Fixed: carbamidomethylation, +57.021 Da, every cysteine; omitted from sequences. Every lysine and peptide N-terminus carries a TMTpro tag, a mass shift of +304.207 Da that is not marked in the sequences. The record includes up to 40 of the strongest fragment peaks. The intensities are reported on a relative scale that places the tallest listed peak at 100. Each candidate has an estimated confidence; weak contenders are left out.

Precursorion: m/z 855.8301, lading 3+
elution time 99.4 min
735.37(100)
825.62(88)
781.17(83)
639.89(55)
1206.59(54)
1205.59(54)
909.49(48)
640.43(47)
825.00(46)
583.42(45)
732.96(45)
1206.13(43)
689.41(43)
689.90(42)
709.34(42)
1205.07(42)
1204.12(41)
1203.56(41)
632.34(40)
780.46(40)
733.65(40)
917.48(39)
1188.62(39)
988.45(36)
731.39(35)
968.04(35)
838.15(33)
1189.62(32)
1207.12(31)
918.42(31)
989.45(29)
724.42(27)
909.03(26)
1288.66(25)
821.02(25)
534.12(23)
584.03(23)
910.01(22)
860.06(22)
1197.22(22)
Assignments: 632.34 is y6; 731.39 is y7; 917.48 is y9; 988.45 is y10; 1188.62 is y12; 534.12 is b4++; 583.42 is b5++; 639.89 is b6++; 689.41 is b7++; 732.96 is b8++; 825.00 is b10++; 968.04 is b13++; 909.03 is b12-H2O++; 1189.62 is y12 13C
Potential peptides: {"EKEAVLVSLASVVGIGDDR": "99%"}
Modifications: only the fixed ones
Formula: C100[13C]14H195N25[15N]4O36
Calculated mass: 2564.4671 Da
Intensity explained: 33%
Bond coverage: 9 of 18
Organism: Streptomyces formicae
Observed mass: 2564.468 Da
Stretches of unproven order: E1-A4, S11-V12, G14-R19

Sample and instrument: Sample origin: Streptomyces formicae. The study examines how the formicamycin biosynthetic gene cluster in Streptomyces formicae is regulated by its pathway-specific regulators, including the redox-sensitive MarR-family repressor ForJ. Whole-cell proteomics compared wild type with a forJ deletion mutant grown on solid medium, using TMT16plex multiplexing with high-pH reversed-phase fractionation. Sample details: material: whole-cell biomass; medium: SFM agar; time: 5 days growth. The enzyme used for digestion was trypsin. How were the spectra acquired? On Orbitrap Eclipse, using CID. Fragment m/z values are accurate only to about 0.5.